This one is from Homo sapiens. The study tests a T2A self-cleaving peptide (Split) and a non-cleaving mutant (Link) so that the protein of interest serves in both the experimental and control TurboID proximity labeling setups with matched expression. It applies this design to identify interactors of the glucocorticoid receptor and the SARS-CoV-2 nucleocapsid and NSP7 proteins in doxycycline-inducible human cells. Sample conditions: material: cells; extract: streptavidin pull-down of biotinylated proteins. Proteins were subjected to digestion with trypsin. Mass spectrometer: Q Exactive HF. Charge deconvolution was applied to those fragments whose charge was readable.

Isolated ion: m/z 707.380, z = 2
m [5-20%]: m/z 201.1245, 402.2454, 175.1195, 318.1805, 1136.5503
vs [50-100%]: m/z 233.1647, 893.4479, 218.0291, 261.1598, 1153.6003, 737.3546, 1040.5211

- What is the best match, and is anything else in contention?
  FILFGVYGDVQR
Confidence: firm

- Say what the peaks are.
  233.1647: a2, 893.4479: y8, 261.1598: b2, 1153.6003: y10, 737.3546: y6, 1040.5211: y9, 402.2454: y3, 175.1195: y1, 318.1805: LFG internal

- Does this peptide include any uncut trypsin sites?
  Count: 0.

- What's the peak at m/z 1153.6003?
  m/z 1153.6003 corresponds to y10, i.e. the last 10 residues (LFGVYGDVQR), charge 1+.

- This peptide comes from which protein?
  Polypyrimidine tract-binding protein 1 (PTBP1, P26599), residues 381 to 392.

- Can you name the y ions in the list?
  y1, y3, y6, y8, y9 and y10.